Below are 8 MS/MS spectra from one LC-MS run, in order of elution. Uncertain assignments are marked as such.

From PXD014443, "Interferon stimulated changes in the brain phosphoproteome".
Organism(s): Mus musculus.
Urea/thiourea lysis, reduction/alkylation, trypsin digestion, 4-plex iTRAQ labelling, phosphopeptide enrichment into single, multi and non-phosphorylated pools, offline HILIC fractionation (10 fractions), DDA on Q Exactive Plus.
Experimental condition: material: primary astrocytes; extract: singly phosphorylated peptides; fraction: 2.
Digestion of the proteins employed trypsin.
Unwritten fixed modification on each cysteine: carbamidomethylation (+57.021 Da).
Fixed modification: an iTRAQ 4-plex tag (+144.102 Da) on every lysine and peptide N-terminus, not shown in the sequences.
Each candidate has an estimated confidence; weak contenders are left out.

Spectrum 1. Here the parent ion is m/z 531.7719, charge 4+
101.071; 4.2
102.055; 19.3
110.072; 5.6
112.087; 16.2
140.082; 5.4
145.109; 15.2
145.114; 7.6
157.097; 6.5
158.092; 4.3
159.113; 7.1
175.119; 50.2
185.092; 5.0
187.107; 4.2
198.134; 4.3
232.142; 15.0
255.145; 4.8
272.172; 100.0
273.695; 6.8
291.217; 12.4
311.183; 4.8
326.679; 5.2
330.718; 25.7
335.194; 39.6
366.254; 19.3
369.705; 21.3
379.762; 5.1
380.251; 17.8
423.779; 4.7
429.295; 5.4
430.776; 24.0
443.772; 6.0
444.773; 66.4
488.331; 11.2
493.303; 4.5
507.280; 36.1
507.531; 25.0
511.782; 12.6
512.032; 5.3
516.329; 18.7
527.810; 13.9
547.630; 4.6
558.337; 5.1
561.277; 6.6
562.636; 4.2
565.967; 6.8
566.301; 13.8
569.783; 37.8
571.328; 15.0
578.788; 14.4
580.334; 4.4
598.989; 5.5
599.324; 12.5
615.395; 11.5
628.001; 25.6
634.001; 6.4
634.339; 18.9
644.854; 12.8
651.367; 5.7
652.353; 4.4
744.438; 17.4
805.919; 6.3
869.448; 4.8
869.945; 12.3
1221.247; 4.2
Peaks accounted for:
- imm E, 102.055
- imm R-NH3, 112.087
- tag ion, 145.109
- internal VG, 157.097
- y1-NH3, 158.092
- y1, 175.119
- internal PS, 185.092
- b1, 232.142
- y2-NH3, 255.145
- y2, 272.172
- internal PGR, 311.183
- y6-NH3(2+), 326.679
- b4(2+), 330.718
- y6(2+), 335.194
- y7-H3PO4(2+), 369.705
- b5(2+), 380.251
- internal VGK, 429.295
- b6(2+), 444.773
- b7(2+), 493.303
- precursor-H3PO4(4+), 507.280
- precursor-H3PO4(4+) 13C, 507.531
- b8-H2O(2+), 527.810
- internal GKVE, 558.337
- y11-H3PO4(2+), 569.783
- b9-H2O(2+), 571.328
- b9(2+), 580.334
- b10(2+), 644.854
- y6-H2O, 651.367
- y6-NH3, 652.353
Potential peptides: {"SVGKVEPSSQ[Deamidated]S[Phospho]PGRSPR": 0.90}

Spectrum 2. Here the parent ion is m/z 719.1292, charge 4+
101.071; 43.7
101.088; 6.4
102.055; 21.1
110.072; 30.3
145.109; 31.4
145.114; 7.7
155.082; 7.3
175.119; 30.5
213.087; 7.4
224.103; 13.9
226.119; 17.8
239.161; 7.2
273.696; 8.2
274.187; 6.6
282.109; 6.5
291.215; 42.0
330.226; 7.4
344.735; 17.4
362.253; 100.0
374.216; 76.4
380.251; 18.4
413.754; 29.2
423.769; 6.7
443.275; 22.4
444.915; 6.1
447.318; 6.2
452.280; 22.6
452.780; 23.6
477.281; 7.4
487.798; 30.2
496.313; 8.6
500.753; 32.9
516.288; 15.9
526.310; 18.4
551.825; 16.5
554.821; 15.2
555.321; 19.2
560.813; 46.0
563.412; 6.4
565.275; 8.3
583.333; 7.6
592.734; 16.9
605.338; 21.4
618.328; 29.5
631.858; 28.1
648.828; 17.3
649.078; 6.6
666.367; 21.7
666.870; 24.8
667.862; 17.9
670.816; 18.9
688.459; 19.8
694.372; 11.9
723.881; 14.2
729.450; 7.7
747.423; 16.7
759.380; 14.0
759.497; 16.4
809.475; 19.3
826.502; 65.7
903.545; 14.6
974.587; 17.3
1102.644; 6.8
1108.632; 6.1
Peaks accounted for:
- imm Q, 101.071
- tag ion, 145.109
- y1, 175.119
- b4(2+), 344.735
- b5(2+), 380.251
- y6(2+), 413.754
- b6(2+), 423.769
- b7-H2O(2+), 443.275
- y2, 447.318
- b7(2+), 452.280
- b7(2+) 13C, 452.780
- b8(2+), 487.798
- y8(2+), 526.310
- b9(2+), 551.825
- y9(2+), 554.821
- y9(2+) 13C, 555.321
- y10(2+), 583.333
- y11(2+), 631.858
- y12-H3PO4(2+), 666.367
- y12-H3PO4(2+) 13C, 666.870
- b4, 688.459
- y13-H3PO4(2+), 723.881
- y5, 729.450
- b5, 759.497
- y6-NH3, 809.475
- y6, 826.502
- b7, 903.545
- b8, 974.587
- b9, 1102.644
- y9, 1108.632
Potential peptides: {"KSLAASGAQQPDS[Phospho]PGGPQPPGQKR selected as M+2": 0.98}

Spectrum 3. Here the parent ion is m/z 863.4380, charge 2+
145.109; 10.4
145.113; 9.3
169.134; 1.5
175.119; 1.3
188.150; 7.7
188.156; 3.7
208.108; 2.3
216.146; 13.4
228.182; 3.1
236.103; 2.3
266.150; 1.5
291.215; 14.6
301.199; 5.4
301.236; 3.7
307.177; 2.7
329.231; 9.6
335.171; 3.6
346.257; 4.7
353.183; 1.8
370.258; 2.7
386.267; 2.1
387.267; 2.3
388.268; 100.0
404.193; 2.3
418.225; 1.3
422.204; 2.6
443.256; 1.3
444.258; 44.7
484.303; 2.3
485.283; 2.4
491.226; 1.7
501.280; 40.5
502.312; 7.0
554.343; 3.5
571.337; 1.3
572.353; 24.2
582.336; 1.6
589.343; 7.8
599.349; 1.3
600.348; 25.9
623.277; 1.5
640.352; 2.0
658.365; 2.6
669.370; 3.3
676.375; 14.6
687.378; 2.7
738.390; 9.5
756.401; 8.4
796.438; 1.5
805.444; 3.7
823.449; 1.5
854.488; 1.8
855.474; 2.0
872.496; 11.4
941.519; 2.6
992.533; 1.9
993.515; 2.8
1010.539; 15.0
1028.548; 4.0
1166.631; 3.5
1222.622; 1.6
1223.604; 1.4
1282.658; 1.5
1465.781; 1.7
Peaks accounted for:
- tag ion, 145.109
- a1, 188.150
- b1, 216.146
- y1, 291.215
- a2, 301.236
- b2, 329.231
- y2-H2O, 370.258
- y2, 388.268
- b3, 444.258
- y3-H2O, 484.303
- y3-NH3, 485.283
- b4, 501.280
- y3, 502.312
- y4-H2O, 571.337
- a5, 572.353
- b5-H2O, 582.336
- y4, 589.343
- b5, 600.348
- y5-H2O, 658.365
- b6-H3PO4, 669.370
- y5, 676.375
- b7-H3PO4, 756.401
- y7-H2O, 854.488
- y7-NH3, 855.474
- y7, 872.496
- y8-H2O, 941.519
- y9-H3PO4, 1028.548
Potential peptides: {"ALN[Deamidated]GVS[Phospho]SPVSSNPK": 0.90}

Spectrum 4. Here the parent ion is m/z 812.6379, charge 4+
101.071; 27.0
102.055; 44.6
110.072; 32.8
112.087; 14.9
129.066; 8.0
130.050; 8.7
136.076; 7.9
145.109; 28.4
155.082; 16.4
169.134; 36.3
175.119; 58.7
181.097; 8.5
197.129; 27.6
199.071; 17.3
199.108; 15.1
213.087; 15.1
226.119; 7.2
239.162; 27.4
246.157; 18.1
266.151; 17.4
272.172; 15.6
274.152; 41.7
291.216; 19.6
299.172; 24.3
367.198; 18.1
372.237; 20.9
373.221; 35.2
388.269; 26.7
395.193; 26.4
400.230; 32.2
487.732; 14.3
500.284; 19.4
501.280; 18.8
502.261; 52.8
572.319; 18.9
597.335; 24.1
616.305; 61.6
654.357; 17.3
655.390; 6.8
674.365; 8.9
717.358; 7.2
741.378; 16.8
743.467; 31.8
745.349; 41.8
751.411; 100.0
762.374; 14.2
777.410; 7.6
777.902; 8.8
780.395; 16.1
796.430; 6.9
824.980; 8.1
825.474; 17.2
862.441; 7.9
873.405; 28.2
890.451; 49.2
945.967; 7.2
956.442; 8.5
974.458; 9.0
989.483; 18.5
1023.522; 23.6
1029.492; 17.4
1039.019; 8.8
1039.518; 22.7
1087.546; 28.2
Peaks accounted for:
- imm Q, 101.071
- imm E, 102.055
- imm R-NH3, 112.087
- tag ion, 145.109
- internal PG, 155.082
- internal PV-CO, 169.134
- y1, 175.119
- internal TP-H2O, 181.097
- internal PV, 197.129
- internal TP, 199.108
- internal QP, 226.119
- a1, 246.157
- b1, 274.152
- y5(2+), 299.172
- b2, 373.221
- y4, 500.284
- b3, 502.261
- y5, 597.335
- b4, 616.305
- y6, 654.357
- a5, 717.358
- b5, 745.349
- y7, 751.411
- y13(2+), 777.410
- y8-NH3, 862.441
- b6, 873.405
- y15(2+), 890.451
- y16-H2O(2+), 945.967
- b7-H2O, 956.442
- b7, 974.458
- y17-H3PO4(2+), 989.483
- y10, 1023.522
- y18-H3PO4(2+), 1039.019
- y18-H3PO4(2+) 13C, 1039.518
- y19-H3PO4(2+), 1087.546
Potential peptides: {"EVENEQTPVS[Phospho]EPEEEKGSQPGPPVER selected as M+2": 0.99}

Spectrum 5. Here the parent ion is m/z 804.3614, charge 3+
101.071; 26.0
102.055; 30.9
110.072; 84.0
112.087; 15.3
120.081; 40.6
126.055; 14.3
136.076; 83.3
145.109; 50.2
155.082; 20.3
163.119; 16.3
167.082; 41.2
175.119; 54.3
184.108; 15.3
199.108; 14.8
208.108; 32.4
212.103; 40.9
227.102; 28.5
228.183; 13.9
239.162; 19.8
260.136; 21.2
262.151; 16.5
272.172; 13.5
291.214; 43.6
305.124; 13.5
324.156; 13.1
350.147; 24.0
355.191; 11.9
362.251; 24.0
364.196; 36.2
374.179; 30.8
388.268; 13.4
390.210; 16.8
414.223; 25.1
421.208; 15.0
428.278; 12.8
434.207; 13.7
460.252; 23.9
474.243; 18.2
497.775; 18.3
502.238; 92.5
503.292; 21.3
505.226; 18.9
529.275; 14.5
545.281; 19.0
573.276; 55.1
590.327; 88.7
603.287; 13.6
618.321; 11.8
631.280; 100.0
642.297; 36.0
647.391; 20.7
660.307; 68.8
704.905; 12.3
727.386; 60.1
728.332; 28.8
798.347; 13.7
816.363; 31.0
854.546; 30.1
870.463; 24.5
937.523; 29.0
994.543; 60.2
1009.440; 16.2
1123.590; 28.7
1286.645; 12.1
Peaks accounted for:
- imm Q, 101.071
- imm E, 102.055
- imm H, 110.072
- imm R-NH3, 112.087
- imm Y, 136.076
- tag ion, 145.109
- internal GP, 155.082
- y1, 175.119
- internal PN-CO, 184.108
- internal PN, 212.103
- b1, 260.136
- y2, 262.151
- y6-H2O(2+), 355.191
- y6(2+), 364.196
- b3, 374.179
- y3, 390.210
- a4, 474.243
- y9(2+), 497.775
- b4, 502.238
- y4, 503.292
- a5, 545.281
- b5, 573.276
- y5, 590.327
- b6-H3PO4, 642.297
- y6, 727.386
- b8-H3PO4, 816.363
- y8, 937.523
- y9, 994.543
- y10, 1123.590
- y11, 1286.645
Potential peptides: {"N[Deamidated]GGQAS[Phospho]SSPNYEGPLHSLQSR": 0.90}

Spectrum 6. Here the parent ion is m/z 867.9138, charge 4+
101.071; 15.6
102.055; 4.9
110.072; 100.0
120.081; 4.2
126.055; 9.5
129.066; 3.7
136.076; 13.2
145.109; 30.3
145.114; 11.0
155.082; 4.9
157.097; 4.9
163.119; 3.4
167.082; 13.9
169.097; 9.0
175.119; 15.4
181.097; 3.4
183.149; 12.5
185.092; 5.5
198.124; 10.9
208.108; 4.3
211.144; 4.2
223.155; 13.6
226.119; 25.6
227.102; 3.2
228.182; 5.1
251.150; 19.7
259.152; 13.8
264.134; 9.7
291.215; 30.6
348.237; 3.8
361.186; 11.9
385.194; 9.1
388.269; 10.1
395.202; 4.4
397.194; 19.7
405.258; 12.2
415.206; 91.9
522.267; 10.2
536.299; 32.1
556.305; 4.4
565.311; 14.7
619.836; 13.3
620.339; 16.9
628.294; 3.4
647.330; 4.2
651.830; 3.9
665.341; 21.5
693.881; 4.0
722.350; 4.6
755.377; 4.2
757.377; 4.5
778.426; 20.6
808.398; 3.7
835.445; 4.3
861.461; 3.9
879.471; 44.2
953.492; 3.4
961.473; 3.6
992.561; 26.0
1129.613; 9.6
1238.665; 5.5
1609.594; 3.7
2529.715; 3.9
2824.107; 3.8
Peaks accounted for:
- imm E, 102.055
- imm H, 110.072
- tag ion, 145.109
- internal IH-CO, 223.155
- internal IH, 251.150
- b1, 259.152
- y1, 291.215
- internal SGIH, 395.202
- y2, 405.258
- b3-H3PO4, 415.206
- y3, 536.299
- y8-H2O(2+), 556.305
- y8(2+), 565.311
- y4-H2O, 647.330
- y4, 665.341
- y11(2+), 693.881
- y5, 778.426
- y6-H2O, 861.461
- y6, 879.471
- y7, 992.561
- y8, 1129.613
Potential peptides: {"NSS[Phospho]PPPS[Phospho]PNKNNNAVDSGIHLTIEMNK selected as M+1": 0.80, "NS[Phospho]SPPPS[Phospho]PNKNNNAVDSGIHLTIEMNK selected as M+1": 0.10}
The peaks do not settle the modification site.

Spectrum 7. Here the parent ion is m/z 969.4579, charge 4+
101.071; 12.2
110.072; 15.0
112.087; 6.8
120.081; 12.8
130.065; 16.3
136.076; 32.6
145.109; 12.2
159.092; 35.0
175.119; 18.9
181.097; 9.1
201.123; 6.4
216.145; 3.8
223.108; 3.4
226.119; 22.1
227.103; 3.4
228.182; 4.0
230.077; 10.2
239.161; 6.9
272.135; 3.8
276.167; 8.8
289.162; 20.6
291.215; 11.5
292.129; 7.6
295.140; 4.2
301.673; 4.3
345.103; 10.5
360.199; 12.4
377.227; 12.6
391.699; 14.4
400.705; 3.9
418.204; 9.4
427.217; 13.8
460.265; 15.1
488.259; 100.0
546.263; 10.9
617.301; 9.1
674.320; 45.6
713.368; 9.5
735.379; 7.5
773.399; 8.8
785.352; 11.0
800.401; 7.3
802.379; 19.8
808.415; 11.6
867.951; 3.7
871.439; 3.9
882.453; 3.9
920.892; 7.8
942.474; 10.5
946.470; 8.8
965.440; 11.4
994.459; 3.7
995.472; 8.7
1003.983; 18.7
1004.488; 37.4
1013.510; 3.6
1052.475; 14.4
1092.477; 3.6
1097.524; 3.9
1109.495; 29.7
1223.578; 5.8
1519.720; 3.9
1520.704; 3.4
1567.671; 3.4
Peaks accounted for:
- imm Q, 101.071
- imm R-NH3, 112.087
- imm F, 120.081
- imm Y, 136.076
- tag ion, 145.109
- imm W, 159.092
- y1, 175.119
- b1, 216.145
- internal QP, 226.119
- internal ND, 230.077
- y2-NH3, 272.135
- y2, 289.162
- internal YQ, 292.129
- internal NDD, 345.103
- b3, 360.199
- y3, 418.204
- a4, 460.265
- b4, 488.259
- y4, 546.263
- y5, 617.301
- y6, 674.320
- b6, 713.368
- y7-NH3, 785.352
- b7, 800.401
- y7, 802.379
- b15(2+), 808.415
- b8, 871.439
- b9, 942.474
- b17(2+), 946.470
- y8, 965.440
- b18-NH3(2+), 995.472
- b18(2+), 1003.983
- b18(2+) 13C, 1004.488
- b10, 1013.510
- y9, 1052.475
- y10-NH3, 1092.477
- y10, 1109.495
Potential peptides: {"ASGQPQSAAASGDKAFEDWLNDDLGSYQGAQENR selected as M+3": 0.65, "ASGQPQSAAASGDKAFEDWLN[Deamidated]DDLGSYQGAQENR selected as M+2": 0.30}
A deamidated peptide is hard to tell from a heavier isotope of the unmodified one.

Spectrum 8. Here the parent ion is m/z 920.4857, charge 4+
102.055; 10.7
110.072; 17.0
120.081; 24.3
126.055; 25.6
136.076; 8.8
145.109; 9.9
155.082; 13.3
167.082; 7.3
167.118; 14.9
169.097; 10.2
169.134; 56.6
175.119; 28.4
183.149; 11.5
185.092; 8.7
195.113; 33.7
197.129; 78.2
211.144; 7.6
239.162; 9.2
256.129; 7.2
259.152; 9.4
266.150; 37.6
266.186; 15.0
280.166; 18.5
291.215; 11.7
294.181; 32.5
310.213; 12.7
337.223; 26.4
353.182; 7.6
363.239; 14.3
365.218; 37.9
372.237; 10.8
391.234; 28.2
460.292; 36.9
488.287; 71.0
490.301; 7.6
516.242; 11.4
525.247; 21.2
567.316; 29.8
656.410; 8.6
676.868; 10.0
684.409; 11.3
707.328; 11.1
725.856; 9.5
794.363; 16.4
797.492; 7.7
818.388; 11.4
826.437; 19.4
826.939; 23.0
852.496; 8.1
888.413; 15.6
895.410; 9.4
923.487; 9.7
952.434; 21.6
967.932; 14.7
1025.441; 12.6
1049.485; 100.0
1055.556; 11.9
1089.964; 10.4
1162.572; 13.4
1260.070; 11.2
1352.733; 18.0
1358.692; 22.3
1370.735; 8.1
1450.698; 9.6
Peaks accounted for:
- imm E, 102.055
- tag ion, 145.109
- y1, 175.119
- internal PGT, 256.129
- internal PPA, 266.150
- internal VPP, 294.181
- internal PVL, 310.213
- internal SPPA, 353.182
- internal PPAV, 365.218
- internal VPPP, 391.234
- internal PPPPV, 488.287
- internal PPVPV, 490.301
- y4-NH3, 516.242
- y10(2+), 525.247
- y6, 707.328
- b12-H2O(2+), 725.856
- y7, 794.363
- y16(2+), 826.437
- y16(2+) 13C, 826.939
- y8, 895.410
- y18(2+), 923.487
- y9, 952.434
- y10, 1049.485
- y11, 1162.572
- y13, 1358.692
- b12-H3PO4, 1370.735
- b12-H2O, 1450.698
Potential peptides: {"VRVSTETSS[Phospho]PLSPPAVPPPPVPVLPGTSSSQTER selected as M+1": 0.45, "VRVSTETSSPLS[Phospho]PPAVPPPPVPVLPGTSSSQTER selected as M+1": 0.20, "VRVSTETS[Phospho]SPLSPPAVPPPPVPVLPGTSSSQTER selected as M+1": 0.10, "VRVS[Phospho]TETSSPLSPPAVPPPPVPVLPGTSSSQTER selected as M+1": 0.05, "anything else": 0.20}
The peaks do not settle the modification site.